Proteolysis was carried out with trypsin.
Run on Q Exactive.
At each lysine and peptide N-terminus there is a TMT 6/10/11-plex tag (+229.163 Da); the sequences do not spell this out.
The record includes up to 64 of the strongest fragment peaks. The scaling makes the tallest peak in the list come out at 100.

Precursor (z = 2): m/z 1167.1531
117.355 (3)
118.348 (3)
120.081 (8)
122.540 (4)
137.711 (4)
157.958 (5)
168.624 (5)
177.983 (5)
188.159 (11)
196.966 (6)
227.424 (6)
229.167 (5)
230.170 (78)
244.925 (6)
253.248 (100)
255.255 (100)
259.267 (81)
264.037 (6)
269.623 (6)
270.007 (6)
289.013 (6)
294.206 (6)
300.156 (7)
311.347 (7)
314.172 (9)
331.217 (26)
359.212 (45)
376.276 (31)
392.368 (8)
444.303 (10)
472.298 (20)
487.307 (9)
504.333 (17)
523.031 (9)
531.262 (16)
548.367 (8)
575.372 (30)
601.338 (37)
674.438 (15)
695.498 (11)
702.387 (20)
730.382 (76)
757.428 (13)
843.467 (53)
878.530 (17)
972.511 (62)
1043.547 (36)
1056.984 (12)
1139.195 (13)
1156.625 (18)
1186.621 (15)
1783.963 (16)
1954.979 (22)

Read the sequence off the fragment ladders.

For the precursor at m/z 1167.1531 in charge state 2+, the neutral mass is 2332.292 Da.

y series, C-terminal end first, starting from the mass of water plus a proton (19.018):
y1 376.276: +357.258 = K(+229.16)
y2 504.333: +128.057 = Q
y3 575.372: +71.039 = A
y4 674.438: +99.066 = V
y6 878.530: +204.092 = possibly F + G
Between the last y ion and the whole peptide (MH+): 1454.77 = unidentified residues

Reading from the N-terminal end, the b series starts at a proton (1.007):
b1 359.212: +358.205 = E with the terminal +229.16
b2 472.298: +113.086 = L/I
b3 601.338: +129.040 = E
b4 730.382: +129.044 = E
b5 843.467: +113.085 = L/I
b6 972.511: +129.044 = E
b7 1043.547: +71.036 = A
b8 1156.625: +113.078 = L/I

The complement of y 878.530 lies 299.15 from b 1156.625: possibly L/I + W

Reading, N- to C-terminus: ELEELEAL[299.15 Da][204.092 Da]VAQK (unresolved stretches are given as masses). L = Leu or Ile.

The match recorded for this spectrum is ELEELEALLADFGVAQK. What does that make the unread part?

Gap 299.15 -> LAD (299.148)
Gap 204.092 -> FG (204.090)
Calculated mass 2332.293 Da; observed 2332.292 Da.

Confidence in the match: 99%
Annotated peaks:
376.276  y1
504.333  y2
575.372  y3
674.438  y4
878.530  y6
359.212  b1
472.298  b2
601.338  b3
730.382  b4
843.467  b5
972.511  b6
1043.547  b7
1156.625  b8
487.307  y2-NH3
331.217  a1
444.303  a2
702.387  a4
300.156  internal LAD
314.172  internal LEA
120.081  imm(F)
230.170  intact tag